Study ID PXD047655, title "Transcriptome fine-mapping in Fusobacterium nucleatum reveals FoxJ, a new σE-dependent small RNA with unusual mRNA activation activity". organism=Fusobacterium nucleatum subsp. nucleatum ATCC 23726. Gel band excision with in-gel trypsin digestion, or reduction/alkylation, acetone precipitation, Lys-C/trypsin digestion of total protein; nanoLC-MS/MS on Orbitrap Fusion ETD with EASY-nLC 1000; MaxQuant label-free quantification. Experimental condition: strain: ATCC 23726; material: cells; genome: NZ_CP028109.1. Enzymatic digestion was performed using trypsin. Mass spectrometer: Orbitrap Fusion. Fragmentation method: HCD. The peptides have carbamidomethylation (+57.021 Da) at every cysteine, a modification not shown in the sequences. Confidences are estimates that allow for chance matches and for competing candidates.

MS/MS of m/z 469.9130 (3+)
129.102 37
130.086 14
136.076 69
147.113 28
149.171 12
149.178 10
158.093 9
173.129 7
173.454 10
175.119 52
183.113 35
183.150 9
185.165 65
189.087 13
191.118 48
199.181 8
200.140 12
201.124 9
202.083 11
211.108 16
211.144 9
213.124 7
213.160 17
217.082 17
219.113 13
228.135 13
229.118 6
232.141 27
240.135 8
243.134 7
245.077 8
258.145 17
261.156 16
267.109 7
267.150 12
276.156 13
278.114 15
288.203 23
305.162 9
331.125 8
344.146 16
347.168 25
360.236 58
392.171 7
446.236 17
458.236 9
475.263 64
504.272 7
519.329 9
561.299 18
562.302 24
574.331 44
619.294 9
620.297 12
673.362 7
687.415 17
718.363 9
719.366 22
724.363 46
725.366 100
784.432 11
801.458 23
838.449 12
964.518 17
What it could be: {"LNSEYNLVDGRK": "99%"}
Modified residues: none
Molecular formula: C60H98N18O21
Precursor error: +1.3 ppm
Explained intensity: 34%
Backbone bonds with an ion: 8 of 11
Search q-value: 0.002
Protein match: MORN repeat protein (HMPREF0397_0957, D5RCM2)
Position in protein: 72-83
Organism: Fusobacterium nucleatum
Stretches of unproven order: L1-N2, S3-E4, G10-R11
Marked peaks: y1-H2O at 129.102 | y1-NH3 at 130.086 | immonium Y at 136.076 | y1 at 147.113 | a2 at 200.140 | b2-NH3 at 211.108 | b2 at 228.135 | int(NSE) at 331.125 | y3 at 360.236 | y4-NH3 at 458.236 | y4 at 475.263 | y5 at 574.331 | y6 at 687.415 | y7-NH3 at 784.432 | y7 at 801.458 | y8 at 964.518